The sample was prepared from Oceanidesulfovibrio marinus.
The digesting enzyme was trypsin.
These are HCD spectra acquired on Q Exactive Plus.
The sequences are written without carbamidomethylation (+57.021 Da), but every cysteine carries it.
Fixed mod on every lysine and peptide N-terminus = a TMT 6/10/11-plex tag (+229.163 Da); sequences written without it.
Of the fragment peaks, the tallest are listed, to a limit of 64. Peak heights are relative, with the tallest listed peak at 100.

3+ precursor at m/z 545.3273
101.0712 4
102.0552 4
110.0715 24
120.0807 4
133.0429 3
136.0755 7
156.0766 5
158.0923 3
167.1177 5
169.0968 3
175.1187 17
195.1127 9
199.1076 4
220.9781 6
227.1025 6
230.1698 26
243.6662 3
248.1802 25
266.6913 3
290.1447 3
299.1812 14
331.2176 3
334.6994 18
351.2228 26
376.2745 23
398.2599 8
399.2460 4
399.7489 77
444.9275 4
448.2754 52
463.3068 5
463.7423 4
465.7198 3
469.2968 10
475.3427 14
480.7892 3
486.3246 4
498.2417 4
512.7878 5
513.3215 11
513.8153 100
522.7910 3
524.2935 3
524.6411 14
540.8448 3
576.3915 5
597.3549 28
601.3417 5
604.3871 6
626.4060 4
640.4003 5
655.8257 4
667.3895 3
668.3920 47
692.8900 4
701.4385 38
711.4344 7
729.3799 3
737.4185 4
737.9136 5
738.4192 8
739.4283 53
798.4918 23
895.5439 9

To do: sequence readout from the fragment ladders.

Precursor m/z = 545.3273, charge = 3+, neutral mass = 1632.960 Da.

y-ion series, C-terminus onward, starting at 19.018 (water plus a proton):
y1 376.2745: +357.2567 = K(+229.16)
y2 475.3427: +99.0682 = V
y3 604.3871: +129.0444 = E
y4 701.4385: +97.0514 = P
y5 798.4918: +97.0533 = P
y6 895.5439: +97.0521 = P
From the final y ion to the whole peptide (MH+): 738.42 = an unread stretch

b series read N-terminus first; origin at a proton (1.007):
b2 398.2599: +397.2526 = maybe A + P, after taking off the terminal +229.16; order not shown
b3 469.2968: +71.0369 = A
b4 597.3549: +128.0581 = Q
b5 668.3920: +71.0371 = A
b6 739.4283: +71.0363 = A

Reading, N- to C-terminus: (397.2526 Da)AQAAPPPEVK (unresolved stretches are given as masses).

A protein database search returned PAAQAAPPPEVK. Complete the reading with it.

(tmt)-PA accounts for the 397.2526 gap (calc. 397.253).
The peptide's calculated mass is 1632.960 Da.

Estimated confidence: 99%
Fragment assignments: 376.2745 y_1, 475.3427 y_2, 604.3871 y_3, 701.4385 y_4, 351.2228 y_4^2, 798.4918 y_5, 399.7489 y_5^2, 895.5439 y_6, 448.2754 y_6^2, 398.2599 b_2, 469.2968 b_3, 597.3549 b_4, 668.3920 b_5, 739.4283 b_6, 640.4003 a_5, 711.4344 a_6, 167.1177 internal-PP-28, 169.0968 internal-AP, 195.1127 internal-PP, 199.1076 internal-PE-28, 227.1025 internal-PE, 101.0712 imm. Q, 102.0552 imm. E, 230.1698 whole tag